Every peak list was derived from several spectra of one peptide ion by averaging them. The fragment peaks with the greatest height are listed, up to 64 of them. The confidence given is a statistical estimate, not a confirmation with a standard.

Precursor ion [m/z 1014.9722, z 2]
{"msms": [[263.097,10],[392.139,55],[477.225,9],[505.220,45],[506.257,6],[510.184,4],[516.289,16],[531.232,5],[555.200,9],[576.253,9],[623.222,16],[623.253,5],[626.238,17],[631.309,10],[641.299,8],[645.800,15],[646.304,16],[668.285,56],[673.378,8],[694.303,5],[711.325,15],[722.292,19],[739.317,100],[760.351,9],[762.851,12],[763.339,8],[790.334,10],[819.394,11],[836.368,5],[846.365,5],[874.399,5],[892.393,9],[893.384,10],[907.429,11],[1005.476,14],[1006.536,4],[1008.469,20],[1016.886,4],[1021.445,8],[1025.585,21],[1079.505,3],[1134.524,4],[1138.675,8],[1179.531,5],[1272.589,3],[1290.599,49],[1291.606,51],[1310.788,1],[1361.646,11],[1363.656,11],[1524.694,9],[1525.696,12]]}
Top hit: DFEIYAPNATFEDPLMR
How sure: near certain, 99%
Modified residues: none; Order taken from the database: D1-F2, P14-R17
Matched peaks: 516.289 [y4] | 631.309 [y5] | 760.351 [y6] | 907.429 [y7] | 1008.469 [y8] | 1079.505 [y9] | 1290.599 [y11] | 645.800 [y11^2+] | 1361.646 [y12] | 1524.694 [y13] | 762.851 [y13^2+] | 819.394 [y14^2+] | 263.097 [b2] | 392.139 [b3] | 505.220 [b4] | 668.285 [b5] | 739.317 [b6] | 836.368 [b7] | 1021.445 [b9] | 1272.589 [y11-H2O] | 477.225 [a4] | 711.325 [a6] | 646.304 [y11^2+ 13C] | 763.339 [y13^2+ 13C] | 1291.606 [y11 13C] | 1525.696 [y13 13C]

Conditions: Biological source: Zea mays. The method of fragmentation was CID.